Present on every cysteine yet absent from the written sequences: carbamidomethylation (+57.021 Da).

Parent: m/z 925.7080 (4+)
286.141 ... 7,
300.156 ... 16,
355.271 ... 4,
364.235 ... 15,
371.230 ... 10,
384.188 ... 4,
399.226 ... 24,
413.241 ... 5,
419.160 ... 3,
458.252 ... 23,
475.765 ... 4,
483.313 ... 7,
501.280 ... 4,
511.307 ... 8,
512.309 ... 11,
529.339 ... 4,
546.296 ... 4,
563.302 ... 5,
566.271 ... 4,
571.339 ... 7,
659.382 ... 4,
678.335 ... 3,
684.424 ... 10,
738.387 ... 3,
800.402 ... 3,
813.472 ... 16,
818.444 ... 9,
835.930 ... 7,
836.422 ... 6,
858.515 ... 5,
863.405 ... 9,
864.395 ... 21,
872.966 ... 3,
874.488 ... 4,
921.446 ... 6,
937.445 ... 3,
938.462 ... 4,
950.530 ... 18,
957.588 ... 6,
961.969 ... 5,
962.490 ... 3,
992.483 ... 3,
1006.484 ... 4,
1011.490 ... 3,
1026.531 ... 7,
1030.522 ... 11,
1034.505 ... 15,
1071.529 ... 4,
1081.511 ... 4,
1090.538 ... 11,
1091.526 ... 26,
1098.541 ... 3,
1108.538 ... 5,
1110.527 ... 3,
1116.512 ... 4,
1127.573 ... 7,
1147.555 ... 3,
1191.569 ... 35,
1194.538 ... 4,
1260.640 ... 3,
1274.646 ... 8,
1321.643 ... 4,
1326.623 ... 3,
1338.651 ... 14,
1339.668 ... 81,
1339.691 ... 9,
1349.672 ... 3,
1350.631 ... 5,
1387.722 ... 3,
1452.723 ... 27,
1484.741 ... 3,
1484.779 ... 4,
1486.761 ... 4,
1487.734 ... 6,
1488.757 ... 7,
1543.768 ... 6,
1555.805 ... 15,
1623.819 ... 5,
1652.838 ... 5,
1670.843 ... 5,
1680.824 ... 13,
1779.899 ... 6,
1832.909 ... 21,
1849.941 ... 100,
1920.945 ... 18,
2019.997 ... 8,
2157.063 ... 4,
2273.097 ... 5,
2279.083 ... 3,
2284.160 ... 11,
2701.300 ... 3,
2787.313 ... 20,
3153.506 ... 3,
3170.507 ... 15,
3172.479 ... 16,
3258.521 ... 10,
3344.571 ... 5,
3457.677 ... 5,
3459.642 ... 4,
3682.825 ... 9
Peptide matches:
1. KIISSPTWSGLEDEHVSYN[Deamidated]AGYTNVHELIPWR [very strong]
Modifications: deamidation on N19
Chemical formula: C168H247N43O52
Monoisotopic mass: 3698.8005 Da
Error: +0.6 ppm
Matched intensity: 39%
Bond coverage: 17 of 31
Neutral mass: 3698.803 Da
Peak labels: {"458.252": "y3+", "571.339": "y4+", "684.424": "y5+", "813.472": "y6+", "950.530": "y7+", "475.765": "y7++", "1484.779": "y12+", "1555.805": "y13+", "1670.843": "y14+", "835.930": "y14++", "1920.945": "y16+", "2019.997": "y17+", "2157.063": "y18+", "1350.631": "y23++", "2787.313": "y24+", "3258.521": "y28+", "355.271": "b3+", "529.339": "b5+", "1543.768": "b14+", "1680.824": "b15+", "1779.899": "b16+", "1108.538": "b20++", "2273.097": "b21+", "1081.511": "b29+++", "1652.838": "y14-H2O+", "3153.506": "y27-H2O+", "512.309": "b5-NH3+", "1849.941": "b17-NH3+", "1006.484": "b18-H2O++", "921.446": "p-NH3++++", "286.141": "internal-SPT", "300.156": "internal-GLE", "836.422": "y14++ isotope"}

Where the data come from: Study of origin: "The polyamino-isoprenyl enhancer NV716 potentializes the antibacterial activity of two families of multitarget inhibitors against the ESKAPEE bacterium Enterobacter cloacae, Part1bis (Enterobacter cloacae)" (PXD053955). organism=Enterobacter cloacae. Recorded for this sample: strain: ATCC 23355; material: cell lysate; extract: streptavidin enrichment of click-labelled proteins. enzyme=trypsin. Acquisition instrument: Q Exactive Plus. Peaks come from MaxQuant's processed lists, in which most multiply charged fragments are given as 1+.